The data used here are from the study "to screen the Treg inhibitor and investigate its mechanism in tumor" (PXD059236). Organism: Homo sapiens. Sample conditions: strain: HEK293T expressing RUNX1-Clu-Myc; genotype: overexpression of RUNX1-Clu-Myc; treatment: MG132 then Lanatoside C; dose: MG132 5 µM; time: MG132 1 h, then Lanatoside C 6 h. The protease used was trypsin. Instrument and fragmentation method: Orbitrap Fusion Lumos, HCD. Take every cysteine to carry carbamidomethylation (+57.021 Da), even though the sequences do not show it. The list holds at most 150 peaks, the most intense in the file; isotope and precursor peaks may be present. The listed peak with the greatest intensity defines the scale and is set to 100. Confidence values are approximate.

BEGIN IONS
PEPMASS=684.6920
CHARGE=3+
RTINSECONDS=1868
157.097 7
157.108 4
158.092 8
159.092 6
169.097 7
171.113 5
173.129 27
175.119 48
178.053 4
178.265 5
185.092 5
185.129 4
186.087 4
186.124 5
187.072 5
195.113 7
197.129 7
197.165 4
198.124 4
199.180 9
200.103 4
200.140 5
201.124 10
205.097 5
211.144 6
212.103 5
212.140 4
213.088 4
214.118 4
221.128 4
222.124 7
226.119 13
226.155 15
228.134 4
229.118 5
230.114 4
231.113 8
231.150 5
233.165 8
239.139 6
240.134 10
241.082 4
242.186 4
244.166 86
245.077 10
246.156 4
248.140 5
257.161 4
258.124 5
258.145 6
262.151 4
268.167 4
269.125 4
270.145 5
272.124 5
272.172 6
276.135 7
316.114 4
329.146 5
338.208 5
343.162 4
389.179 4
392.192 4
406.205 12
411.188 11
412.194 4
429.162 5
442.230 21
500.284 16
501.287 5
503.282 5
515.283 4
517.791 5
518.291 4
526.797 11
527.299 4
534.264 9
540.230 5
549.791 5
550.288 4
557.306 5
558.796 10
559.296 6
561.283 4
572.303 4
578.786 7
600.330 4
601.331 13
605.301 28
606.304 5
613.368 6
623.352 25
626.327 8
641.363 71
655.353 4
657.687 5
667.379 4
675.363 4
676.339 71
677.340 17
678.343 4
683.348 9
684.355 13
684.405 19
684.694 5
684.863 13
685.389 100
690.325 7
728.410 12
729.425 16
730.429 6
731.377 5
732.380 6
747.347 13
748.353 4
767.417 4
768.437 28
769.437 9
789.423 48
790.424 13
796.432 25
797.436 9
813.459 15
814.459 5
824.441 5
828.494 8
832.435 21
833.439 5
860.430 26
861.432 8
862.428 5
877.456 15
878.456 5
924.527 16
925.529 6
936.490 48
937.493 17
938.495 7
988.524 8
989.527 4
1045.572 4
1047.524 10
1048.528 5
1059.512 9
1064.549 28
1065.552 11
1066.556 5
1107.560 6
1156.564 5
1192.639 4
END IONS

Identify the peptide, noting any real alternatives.
RGM[+15.9949]TVEGLKQFIAAQGSSR (confidence 0.99)

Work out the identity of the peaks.
175.12 -> y1, 262.15 -> y2, 406.21 -> y4, 534.26 -> y5, 605.30 -> y6, 676.34 -> y7, 789.42 -> y8, 936.49 -> y9, 1064.55 -> y10, 1192.64 -> y11, 561.28 -> b5, 690.33 -> b6, 747.35 -> b7, 860.43 -> b8, 988.52 -> b9, 558.80 -> b10^2+, 157.11 -> y1-H2O, 158.09 -> y1-NH3, 389.18 -> y4-NH3, 1047.52 -> y10-NH3, 626.33 -> b6-CH4SO, 683.35 -> b7-CH4SO, 796.43 -> b8-CH4SO, 924.53 -> b9-CH4SO, 549.79 -> b10-H2O^2+, 832.44 -> a8, 684.69 -> prec^3+, 550.29 -> b10-H2O^2+ isotope, 559.30 -> b10^2+ isotope, 606.30 -> y6 isotope, 677.34 -> y7 isotope, 678.34 -> y7 2nd isotope, 748.35 -> b7 isotope, 790.42 -> y8 isotope, 797.44 -> b8-CH4SO isotope, 833.44 -> a8 isotope, 861.43 -> b8 isotope, 862.43 -> b8 2nd isotope, 925.53 -> b9-CH4SO isotope, 937.49 -> y9 isotope, 938.50 -> y9 2nd isotope, 989.53 -> b9 isotope, 1048.53 -> y10-NH3 isotope, 1065.55 -> y10 isotope, 1066.56 -> y10 2nd isotope

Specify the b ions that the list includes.
b5, b6, b7, b8, b9 and b10.

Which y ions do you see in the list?
y1, y2, y4, y5, y6, y7, y8, y9, y10 and y11.

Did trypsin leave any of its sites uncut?
Cleavage did not occur after R1 and K9; the total is 2.

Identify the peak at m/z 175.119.
At m/z 175.119: y1, corresponding to the last residue (R), charge 1+.